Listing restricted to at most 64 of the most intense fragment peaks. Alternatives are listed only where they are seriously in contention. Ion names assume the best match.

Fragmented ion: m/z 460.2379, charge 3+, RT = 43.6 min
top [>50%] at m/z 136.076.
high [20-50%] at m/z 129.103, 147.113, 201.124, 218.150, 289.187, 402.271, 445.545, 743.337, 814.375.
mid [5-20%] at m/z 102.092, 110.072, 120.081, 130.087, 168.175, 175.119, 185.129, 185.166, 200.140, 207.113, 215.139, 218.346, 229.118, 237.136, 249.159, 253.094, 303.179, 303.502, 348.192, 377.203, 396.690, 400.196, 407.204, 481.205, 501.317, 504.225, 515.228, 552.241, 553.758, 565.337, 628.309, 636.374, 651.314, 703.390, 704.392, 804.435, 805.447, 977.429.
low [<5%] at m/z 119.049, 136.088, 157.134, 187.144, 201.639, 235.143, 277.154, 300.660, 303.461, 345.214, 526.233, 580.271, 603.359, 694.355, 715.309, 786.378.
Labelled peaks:
ion	m/z
y1 +K	147.113
y2 +A	218.150
y3 +A	289.187
y4 +L	402.271
y4 2+	201.639
y5 +Y	565.337
y6 +A	636.374
b3 +YVH	400.196
b4 +D	515.228
b5 +L	628.309
b6 +D	743.337
b7 +A	814.375
b8 +Y	977.429
y1-H2O	129.103
y1-NH3	130.087
y2-H2O	200.140
y2-NH3	201.124
a2	235.143
a7	786.378
int LA-CO	157.134
int LA	185.129
int DL	229.118
int VH	237.136
int YL-CO	249.159
int HD	253.094
int YL	277.154
int AYL	348.192
int HDLD	481.205
immonium H	110.072
immonium Y	136.076
Rank 1: YVHDLDAYLAAK (0.99)
Calculated monoisotopic mass: 1377.6929 Da; Error: -0.7 ppm; Bonds covered: 9 of 11; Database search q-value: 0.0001; Order not shown by the fragments: Y1-H3

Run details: Sample organism: Drosophila melanogaster. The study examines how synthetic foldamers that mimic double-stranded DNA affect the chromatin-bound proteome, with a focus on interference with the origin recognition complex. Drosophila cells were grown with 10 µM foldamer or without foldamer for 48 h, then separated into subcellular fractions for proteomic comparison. Sample details: material: cultured cells; medium: Schneider's Drosophila medium; time: 48 h. The protease used was trypsin. Fragmentation was carried out by HCD, with Q Exactive HF as the instrument.